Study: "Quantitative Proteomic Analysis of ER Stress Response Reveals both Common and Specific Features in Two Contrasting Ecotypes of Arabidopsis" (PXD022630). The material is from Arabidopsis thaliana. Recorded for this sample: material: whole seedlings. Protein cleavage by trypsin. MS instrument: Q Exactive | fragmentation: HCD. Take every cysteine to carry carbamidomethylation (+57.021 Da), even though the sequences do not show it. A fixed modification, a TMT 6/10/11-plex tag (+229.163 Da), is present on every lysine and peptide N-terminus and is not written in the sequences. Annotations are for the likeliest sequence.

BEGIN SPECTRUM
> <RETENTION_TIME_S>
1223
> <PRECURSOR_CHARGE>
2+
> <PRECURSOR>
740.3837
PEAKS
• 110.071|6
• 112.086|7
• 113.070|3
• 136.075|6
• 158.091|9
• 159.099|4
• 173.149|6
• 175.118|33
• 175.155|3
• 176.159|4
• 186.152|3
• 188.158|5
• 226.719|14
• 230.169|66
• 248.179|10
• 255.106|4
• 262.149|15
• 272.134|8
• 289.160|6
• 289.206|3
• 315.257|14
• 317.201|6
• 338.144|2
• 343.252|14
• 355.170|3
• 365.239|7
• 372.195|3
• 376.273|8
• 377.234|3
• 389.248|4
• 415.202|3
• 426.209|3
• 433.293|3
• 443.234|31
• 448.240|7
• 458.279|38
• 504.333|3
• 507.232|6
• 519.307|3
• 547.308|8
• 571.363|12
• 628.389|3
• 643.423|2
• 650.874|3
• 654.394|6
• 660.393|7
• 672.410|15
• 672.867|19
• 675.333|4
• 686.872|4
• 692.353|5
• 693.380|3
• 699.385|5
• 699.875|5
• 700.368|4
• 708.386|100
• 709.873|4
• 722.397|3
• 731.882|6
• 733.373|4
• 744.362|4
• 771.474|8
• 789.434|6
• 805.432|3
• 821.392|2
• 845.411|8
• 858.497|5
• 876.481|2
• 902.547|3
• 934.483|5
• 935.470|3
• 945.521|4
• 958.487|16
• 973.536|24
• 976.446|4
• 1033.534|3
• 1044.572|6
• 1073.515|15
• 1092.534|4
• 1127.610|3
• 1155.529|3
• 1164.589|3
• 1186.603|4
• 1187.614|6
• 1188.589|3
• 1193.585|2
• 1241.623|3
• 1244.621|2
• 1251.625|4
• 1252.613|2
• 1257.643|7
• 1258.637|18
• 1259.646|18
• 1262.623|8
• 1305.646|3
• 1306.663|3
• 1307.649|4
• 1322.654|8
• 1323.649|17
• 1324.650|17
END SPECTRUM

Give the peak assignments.
112.086 -> imm. R-NH3 | 158.091 -> y1-NH3 | 175.118 -> y1 | 230.169 -> intact tag | 272.134 -> y2-NH3 | 289.160 -> y2 | 315.257 -> a1 | 343.252 -> b1 | 372.195 -> y3-CH4SO | 443.234 -> y4-CH4SO | 458.279 -> b2 | 507.232 -> y4 | 571.363 -> b3 | 654.394 -> b4-H2O | 672.410 -> b4 | 708.386 -> precursor-CH4SO(2+) | 744.362 -> y7-CH4SO | 771.474 -> b5 | 845.411 -> y8-CH4SO | 958.487 -> y9-CH4SO | 973.536 -> b7 | 1044.572 -> b8 | 1073.515 -> y10-CH4SO | 1127.610 -> b9-CH4SO | 1305.646 -> b10 | 1306.663 -> b10 isotope | 1307.649 -> b10 2nd isotope

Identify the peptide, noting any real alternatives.
IDITVSDAM[Oxidation]NR
ID confidence: 99%

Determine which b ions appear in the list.
b1, b2, b3, b4, b5, b7, b8 and b10.

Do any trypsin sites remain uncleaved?
The peptide contains none.

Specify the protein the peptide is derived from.
Threonine--tRNA ligase, mitochondrial 1 (THRRS, O04630), residues 538 to 548; the same sequence is also encoded elsewhere (other genes: 3).

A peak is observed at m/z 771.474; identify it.
m/z: 771.474 | Ion: b5 | Description: the first 5 residues (IDITV), charge 1+